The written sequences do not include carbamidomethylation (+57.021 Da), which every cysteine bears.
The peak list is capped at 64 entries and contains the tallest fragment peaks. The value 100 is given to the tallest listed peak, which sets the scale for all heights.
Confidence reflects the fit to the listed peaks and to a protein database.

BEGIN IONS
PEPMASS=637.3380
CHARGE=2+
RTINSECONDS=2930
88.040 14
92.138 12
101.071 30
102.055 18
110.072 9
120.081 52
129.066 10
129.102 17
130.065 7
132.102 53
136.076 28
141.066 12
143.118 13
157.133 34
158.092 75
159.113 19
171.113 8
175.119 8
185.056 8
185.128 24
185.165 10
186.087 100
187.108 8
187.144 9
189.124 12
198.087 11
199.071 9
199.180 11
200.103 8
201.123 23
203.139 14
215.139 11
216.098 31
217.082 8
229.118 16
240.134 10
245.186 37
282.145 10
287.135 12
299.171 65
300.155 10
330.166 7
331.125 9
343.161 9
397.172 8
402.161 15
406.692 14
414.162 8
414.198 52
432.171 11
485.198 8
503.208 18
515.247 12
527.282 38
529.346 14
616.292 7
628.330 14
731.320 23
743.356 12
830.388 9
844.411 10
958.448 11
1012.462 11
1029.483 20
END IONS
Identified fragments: y1 +L at 132.10 | y2 +I at 245.19 | b2 +NA at 186.09 | b3 +I at 299.17 | b4 +D at 414.20 | b5 +I at 527.28 | b6 +T at 628.33 | b7 +D at 743.36 | b8 +S at 830.39 | b9 +Q at 958.45 | b10 +A at 1029.48 | b3-NH3 at 282.15 | b4-NH3 at 397.17 | b10-NH3 at 1012.46 | a2 at 158.09 | int(AI-CO) at 157.13 | int(AI) at 185.13 | int(IT-CO) at 187.14 | int(SQ-H2O) at 198.09 | int(TD-H2O) at 199.07 | int(QA) at 200.10 | int(ID-CO) at 201.12 | int(IT) at 215.14 | int(SQ) at 216.10 | int(TD) at 217.08 | int(ID) at 229.12 | int(SQA) at 287.14 | int(AID) at 300.16 | int(DIT) at 330.17 | int(DSQ) at 331.13 | int(DSQA) at 402.16 | int(TDSQ) at 432.17 | immonium D at 88.04 | immonium Q at 101.07
Assignment: NAIDITDSQAIL [almost certain]
Formula: C54H92N14O21
Share of listed intensity explained: 66%
Backbone bonds with an ion: 10 of 11
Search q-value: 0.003
From protein: Toxic anion resistance family protein (Cst_c05840, L7VM90)
Protein positions: 42-53
Neutral mass: 1272.661 Da

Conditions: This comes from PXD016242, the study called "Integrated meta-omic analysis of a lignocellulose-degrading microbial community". A cellulose-degrading, methane-producing microbial consortium (SEM1b) enriched from a biogas reactor was grown on spruce cellulose and sampled over its life cycle at eight time points in triplicate flasks. Metaproteomics, with metatranscriptomics and metabolomics, was used to estimate absolute protein and RNA levels and protein-to-RNA ratios per population over time. Sample details: organism: SEM1b microbial consortium (Ruminiclostridium thermocellum, Coprothermobacter proteolyticus, Methanothermobacter thermautotrophicus and others); material: cells from culture; medium: spruce cellulose medium; time: 38 h. Digestion protease: trypsin. The measurements used Q Exactive as the mass spectrometer and HCD for fragmentation.